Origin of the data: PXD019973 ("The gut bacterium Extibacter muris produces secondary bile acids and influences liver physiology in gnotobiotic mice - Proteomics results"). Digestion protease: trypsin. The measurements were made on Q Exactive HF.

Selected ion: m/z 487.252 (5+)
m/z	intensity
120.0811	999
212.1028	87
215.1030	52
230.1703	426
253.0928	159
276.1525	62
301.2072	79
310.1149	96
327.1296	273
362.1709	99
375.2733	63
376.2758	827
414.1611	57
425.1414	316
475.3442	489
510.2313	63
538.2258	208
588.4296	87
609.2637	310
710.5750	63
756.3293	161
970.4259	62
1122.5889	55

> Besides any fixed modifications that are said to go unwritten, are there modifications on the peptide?
Yes. What should be reported: a TMT 6/10/11-plex tag on K20.

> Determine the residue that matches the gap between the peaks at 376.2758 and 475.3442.
Peak-to-peak difference 99.0684; matches valine (V), residue mass 99.0684.

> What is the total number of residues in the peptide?
20 residues long.

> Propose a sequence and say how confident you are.
DHGDLAFVDVPNDSSFQIVK[+229.1629] (0.99)

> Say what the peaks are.
y1 at 376.28; y2 at 475.34; y3 at 588.43; b2 at 253.09; b3 at 310.11; b4 at 425.14; b5 at 538.23; b6 at 609.26; b7 at 756.33; b9 at 970.43; a5 at 510.23; internal-PN at 212.10; internal-VD at 215.10; internal-PND at 327.13; internal-FVD at 362.17; internal-PNDS at 414.16; imm F at 120.08; cleaved tag at 230.17

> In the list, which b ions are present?
b2, b3, b4, b5, b6, b7 and b9.

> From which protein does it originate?
Arginase-1 (Arg1, Q61176), residues 49 to 68.

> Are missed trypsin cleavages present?
It has none.